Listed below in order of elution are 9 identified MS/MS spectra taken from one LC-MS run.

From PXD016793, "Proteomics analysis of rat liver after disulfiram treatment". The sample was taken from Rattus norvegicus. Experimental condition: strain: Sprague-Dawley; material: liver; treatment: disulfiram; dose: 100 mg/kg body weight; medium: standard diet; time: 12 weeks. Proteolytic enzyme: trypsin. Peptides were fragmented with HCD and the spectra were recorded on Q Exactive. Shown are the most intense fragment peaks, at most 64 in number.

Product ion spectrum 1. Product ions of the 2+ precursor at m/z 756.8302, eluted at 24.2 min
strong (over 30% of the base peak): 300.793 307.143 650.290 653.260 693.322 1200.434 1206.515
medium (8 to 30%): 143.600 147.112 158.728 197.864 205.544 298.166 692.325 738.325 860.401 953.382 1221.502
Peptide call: KAISC(cam)HYGSSDC(cam)K
Match confidence: 0.90
PTMs: carbamidomethylation on C5 and carbamidomethylation on C12; Explained intensity: 49%; Bond coverage: 5 of 12; Measured neutral mass: 1511.646 Da
Peaks accounted for:
* 147.112 = y1
* 307.143 = y2
* 653.260 = y6
* 953.382 = y8
* 1200.434 = y10
* 860.401 = b7
* 1206.515 = b11

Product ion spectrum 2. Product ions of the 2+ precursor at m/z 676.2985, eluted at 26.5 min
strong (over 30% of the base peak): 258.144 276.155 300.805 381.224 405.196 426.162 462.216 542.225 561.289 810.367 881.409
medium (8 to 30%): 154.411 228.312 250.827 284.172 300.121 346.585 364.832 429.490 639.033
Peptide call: (pyro)-QSTGNADQDAPHK
Match confidence: 0.90
PTMs: cyclisation to pyroglutamate on the N-terminus; Explained intensity: 36%; Bond coverage: 5 of 12; Measured neutral mass: 1350.582 Da
Peaks accounted for:
* 284.172 = y2
* 381.224 = y3
* 810.367 = y7
* 881.409 = y8
* 300.121 = b3
* 542.225 = b6

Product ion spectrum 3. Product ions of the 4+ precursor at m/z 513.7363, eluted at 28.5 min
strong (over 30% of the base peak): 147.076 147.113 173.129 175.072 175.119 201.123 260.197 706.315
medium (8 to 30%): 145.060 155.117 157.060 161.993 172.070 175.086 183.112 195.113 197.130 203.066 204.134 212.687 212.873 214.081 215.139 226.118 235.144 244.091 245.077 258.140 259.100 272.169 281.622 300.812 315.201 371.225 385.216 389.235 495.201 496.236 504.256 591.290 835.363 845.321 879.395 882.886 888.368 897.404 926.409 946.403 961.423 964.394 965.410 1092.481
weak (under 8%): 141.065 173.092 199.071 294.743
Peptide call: LSSGNEEDKKEEDSDEIK
Match confidence: 0.99
PTMs: none; Explained intensity: 64%; Bond coverage: 11 of 17; Measured neutral mass: 2050.916 Da
Peaks accounted for:
* 147.113 = y1
* 260.197 = y2
* 389.235 = y3
* 504.256 = y4
* 591.290 = y5
* 706.315 = y6
* 835.363 = y7
* 964.394 = y8
* 1092.481 = y9
* 882.886 = y15 2+
* 926.409 = y16 2+
* 201.123 = b2
* 371.225 = y3-H2O
* 946.403 = y8-H2O
* 961.423 = y17-NH3 2+
* 183.112 = b2-H2O
* 888.368 = b16-NH3 2+
* 173.129 = a2
* 145.060 = int. SG
* 147.076 = int. SS-CO
* 157.060 = int. SS-H2O
* 172.070 = int. GN
* 175.072 = int. SS
* 203.066 = int. DS
* 244.091 = int. NE
* 245.077 = int. ED
* 259.100 = int. SGN

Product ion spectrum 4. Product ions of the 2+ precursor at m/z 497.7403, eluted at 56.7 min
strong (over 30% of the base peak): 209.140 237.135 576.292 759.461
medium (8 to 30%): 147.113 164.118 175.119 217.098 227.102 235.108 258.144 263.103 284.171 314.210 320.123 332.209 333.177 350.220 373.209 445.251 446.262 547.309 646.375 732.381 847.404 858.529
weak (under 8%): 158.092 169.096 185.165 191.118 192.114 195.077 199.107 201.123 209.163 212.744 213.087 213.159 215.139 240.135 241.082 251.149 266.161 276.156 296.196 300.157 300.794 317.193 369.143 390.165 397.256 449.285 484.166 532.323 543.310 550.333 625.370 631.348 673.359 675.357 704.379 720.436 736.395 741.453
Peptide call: FDGVMQAAR
Match confidence: 0.99
PTMs: none; Explained intensity: 17%; Bond coverage: 7 of 8; Measured neutral mass: 993.466 Da
Peaks accounted for:
* 175.119 = y1
* 317.193 = y3
* 445.251 = y4
* 576.292 = y5
* 675.357 = y6
* 732.381 = y7
* 847.404 = y8
* 263.103 = b2
* 320.123 = b3
* 158.092 = y1-NH3
* 235.108 = a2
Likely interfering peptide: HVLVTLGEK/2 at m/z 498.30, with y1 147.113, b2 237.135, y2 276.156, y3 333.177, b3 350.220, y4 446.262, b4 449.285, y5 547.309, b5 550.333, y6 646.375, b7 720.436, y7 759.461, y8 858.529

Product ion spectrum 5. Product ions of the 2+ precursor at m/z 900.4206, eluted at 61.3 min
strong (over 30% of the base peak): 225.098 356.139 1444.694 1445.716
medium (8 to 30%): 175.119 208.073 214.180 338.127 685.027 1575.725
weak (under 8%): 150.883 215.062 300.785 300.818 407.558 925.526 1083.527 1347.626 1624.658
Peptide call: SHMPYTNAMVHEVQR
Match confidence: 0.90
PTMs: none; Explained intensity: 73%; Bond coverage: 5 of 14; Measured neutral mass: 1798.827 Da
Peaks accounted for:
* 175.119 = y1
* 1083.527 = y9
* 1347.626 = y11
* 1444.694 = y12
* 1575.725 = y13
* 225.098 = b2
* 356.139 = b3
* 338.127 = b3-H2O

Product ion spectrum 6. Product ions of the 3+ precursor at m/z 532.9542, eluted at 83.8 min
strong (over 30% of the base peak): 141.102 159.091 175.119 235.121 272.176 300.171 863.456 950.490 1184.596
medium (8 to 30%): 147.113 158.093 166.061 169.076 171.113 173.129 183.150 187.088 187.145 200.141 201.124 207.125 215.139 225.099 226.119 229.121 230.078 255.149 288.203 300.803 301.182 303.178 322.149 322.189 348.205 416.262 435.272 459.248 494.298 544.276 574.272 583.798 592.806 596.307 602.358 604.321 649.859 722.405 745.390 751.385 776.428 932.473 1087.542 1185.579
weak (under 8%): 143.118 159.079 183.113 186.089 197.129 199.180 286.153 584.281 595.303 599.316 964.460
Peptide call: IWIPHSSSSSVLQR
Match confidence: 0.99
PTMs: none; Explained intensity: 57%; Bond coverage: 10 of 13; Measured neutral mass: 1595.841 Da
Peaks accounted for:
* 175.119 = y1
* 303.178 = y2
* 416.262 = y3
* 602.358 = y5
* 776.428 = y7
* 863.456 = y8
* 950.490 = y9
* 1087.542 = y10
* 544.276 = y10 2+
* 1184.596 = y11
* 592.806 = y11 2+
* 300.171 = b2
* 158.093 = y1-NH3
* 286.153 = y2-NH3
* 932.473 = y9-H2O
* 583.798 = y11-H2O 2+
* 584.281 = y11-NH3 2+
* 272.176 = a2
* 207.125 = int. PH-CO
* 225.099 = int. HS
* 235.121 = int. PH
* 322.149 = int. PHS
* 348.205 = int. IPH
* 159.091 = immonium W

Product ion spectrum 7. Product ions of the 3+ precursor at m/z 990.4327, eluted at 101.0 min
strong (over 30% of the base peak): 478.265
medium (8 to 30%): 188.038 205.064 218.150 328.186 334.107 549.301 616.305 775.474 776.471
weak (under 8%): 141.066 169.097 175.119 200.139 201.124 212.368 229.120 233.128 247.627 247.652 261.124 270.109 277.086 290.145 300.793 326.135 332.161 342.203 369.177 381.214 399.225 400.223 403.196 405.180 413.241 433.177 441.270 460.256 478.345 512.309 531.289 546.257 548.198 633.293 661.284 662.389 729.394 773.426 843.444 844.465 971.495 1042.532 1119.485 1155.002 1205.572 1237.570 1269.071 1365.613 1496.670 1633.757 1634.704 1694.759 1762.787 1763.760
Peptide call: GM(ox)EVDIASGM(ox)AIEHMC(cam)YAQNIPTQDR
Match confidence: 0.95
PTMs: oxidation on M2, oxidation on M10 and carbamidomethylation on C16; Explained intensity: 39%; Bond coverage: 17 of 25; Measured neutral mass: 2968.276 Da
Peaks accounted for:
* 175.119 = y1
* 290.145 = y2
* 616.305 = y5
* 729.394 = y6
* 843.444 = y7
* 971.495 = y8
* 1042.532 = y9
* 1205.572 = y10
* 1365.613 = y11
* 1496.670 = y12
* 1762.787 = y14
* 1119.485 = y19 2+
* 1155.002 = y20 2+
* 1269.071 = y22 2+
* 205.064 = b2
* 334.107 = b3
* 433.177 = b4
* 548.198 = b5
* 661.284 = b6
* 141.066 = b2-CH4SO
* 270.109 = b3-CH4SO
* 369.177 = b4-CH4SO
* 405.180 = a4
* 633.293 = a6
* 328.186 = int. VDI
* 332.161 = int. M(ox)AI
* 399.225 = int. VDIA

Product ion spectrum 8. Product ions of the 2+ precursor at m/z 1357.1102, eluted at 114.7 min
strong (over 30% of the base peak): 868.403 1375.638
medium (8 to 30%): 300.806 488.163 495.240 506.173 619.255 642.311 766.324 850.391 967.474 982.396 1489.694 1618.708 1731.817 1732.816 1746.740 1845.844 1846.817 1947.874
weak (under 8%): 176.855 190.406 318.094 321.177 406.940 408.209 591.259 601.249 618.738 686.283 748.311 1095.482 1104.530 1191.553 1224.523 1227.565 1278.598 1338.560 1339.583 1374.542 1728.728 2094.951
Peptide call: TSDSDIFTDIENPSSHVPEFSSSSK
Match confidence: 0.99
PTMs: none; Explained intensity: 86%; Bond coverage: 17 of 24; Measured neutral mass: 2712.206 Da
Peaks accounted for:
* 321.177 = y3
* 408.209 = y4
* 495.240 = y5
* 642.311 = y6
* 868.403 = y8
* 967.474 = y9
* 1104.530 = y10
* 1191.553 = y11
* 1278.598 = y12
* 1375.638 = y13
* 1489.694 = y14
* 1618.708 = y15
* 1731.817 = y16
* 1846.817 = y17
* 1947.874 = y18
* 2094.951 = y19
* 506.173 = b5
* 619.255 = b6
* 766.324 = b7
* 982.396 = b9
* 1095.482 = b10
* 1224.523 = b11
* 1338.560 = b12
* 1746.740 = b16
* 850.391 = y8-H2O
* 488.163 = b5-H2O
* 601.249 = b6-H2O
* 748.311 = b7-H2O
* 1728.728 = b16-H2O
* 591.259 = a6
* 318.094 = int. DSD
* 1732.816 = y16 isotope

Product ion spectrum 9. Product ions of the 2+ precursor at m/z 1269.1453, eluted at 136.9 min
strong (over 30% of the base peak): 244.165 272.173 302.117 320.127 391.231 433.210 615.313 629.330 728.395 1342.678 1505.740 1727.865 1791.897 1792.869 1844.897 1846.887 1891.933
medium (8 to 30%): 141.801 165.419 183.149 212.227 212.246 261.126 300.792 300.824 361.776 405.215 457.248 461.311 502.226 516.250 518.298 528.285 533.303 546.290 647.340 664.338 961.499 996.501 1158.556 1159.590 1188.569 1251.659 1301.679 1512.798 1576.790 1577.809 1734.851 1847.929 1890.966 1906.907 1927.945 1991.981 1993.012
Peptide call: ATM(ox)LLTVGGTAYAIYM(ox)LAMAAFPK
Match confidence: 0.95
Alternatives: ATM(ox)LLTVGGTAYAIYMLAM(ox)AAFPK (confidence 0.05)
PTMs: oxidation on M3 and oxidation on M16; Explained intensity: 55%; Bond coverage: 14 of 23; Measured neutral mass: 2536.276 Da
Peaks accounted for (top candidate):
* 244.165 = y2
* 391.231 = y3
* 533.303 = y5
* 664.338 = y6
* 1158.556 = y10
* 1342.678 = y12
* 1505.740 = y13
* 1576.790 = y14
* 1734.851 = y16
* 1791.897 = y17
* 1890.966 = y18
* 1991.981 = y19
* 996.501 = y19 2+
* 320.127 = b3
* 433.210 = b4
* 546.290 = b5
* 647.340 = b6
* 961.499 = b10
* 1727.865 = y17-CH4SO
* 302.117 = b3-H2O
* 528.285 = b5-H2O
* 629.330 = b6-H2O
* 728.395 = b7-H2O
* 405.215 = a4
* 518.298 = a5
* 261.126 = int. M(ox)L